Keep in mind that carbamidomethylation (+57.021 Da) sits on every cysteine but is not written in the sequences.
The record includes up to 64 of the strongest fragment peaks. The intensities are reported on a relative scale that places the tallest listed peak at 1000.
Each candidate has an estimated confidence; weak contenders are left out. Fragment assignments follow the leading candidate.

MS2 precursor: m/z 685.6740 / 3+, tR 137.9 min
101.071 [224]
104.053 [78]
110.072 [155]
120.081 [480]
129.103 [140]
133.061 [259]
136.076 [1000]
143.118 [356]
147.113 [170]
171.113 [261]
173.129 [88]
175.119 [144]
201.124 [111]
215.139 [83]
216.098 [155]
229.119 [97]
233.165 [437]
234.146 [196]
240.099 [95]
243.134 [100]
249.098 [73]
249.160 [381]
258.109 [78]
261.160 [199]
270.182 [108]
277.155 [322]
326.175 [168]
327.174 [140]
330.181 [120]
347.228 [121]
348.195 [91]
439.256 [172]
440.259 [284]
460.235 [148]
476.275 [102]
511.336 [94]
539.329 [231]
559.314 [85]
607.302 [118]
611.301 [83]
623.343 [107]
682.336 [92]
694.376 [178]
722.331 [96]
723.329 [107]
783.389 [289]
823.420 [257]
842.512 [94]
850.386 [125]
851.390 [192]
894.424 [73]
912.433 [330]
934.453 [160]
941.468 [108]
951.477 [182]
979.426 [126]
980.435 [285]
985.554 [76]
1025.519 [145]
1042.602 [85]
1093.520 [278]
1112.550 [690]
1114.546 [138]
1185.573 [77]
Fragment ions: 101.071 (imm Q); 120.081 (imm F); 129.103 (y1-H2O); 136.076 (imm Y); 143.118 (a2); 147.113 (y1); 171.113 (b2); 234.146 (y2); 270.182 (b3); 347.228 (y3); 476.275 (y4); 623.343 (y5); 694.376 (y6); 823.420 (y7); 934.453 (y8-NH3); 941.468 (b9); 951.477 (y8); 1114.546 (y9); 1185.573 (y10)
Interpretation: GIVEQSQQAYQEAFEISK
Match confidence: 99%
Alternative assignments: n/a
Error: +2.2 ppm
Matched intensity: 36%
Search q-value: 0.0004
Protein match: 14-3-3 protein zeta (YWHAZ, Q5ZKC9)
Protein positions: 140-157
Taxon: Gallus gallus
Neutral mass: 2054.000 Da
Order taken from the database: G1-I2, E4-Q8
Apparently also in the isolation window: YLLEQDFPGMR (2+), giving 175.119 (y1); 277.155 (b2); 460.235 (y4); 607.302 (y5); 722.331 (y6); 850.386 (y7); 979.426 (y8)

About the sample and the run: The sample: organism: Gallus gallus; fraction: high-pH fraction 7. Proteins were subjected to digestion with trypsin. Instrument = Q Exactive; fragmentation = HCD.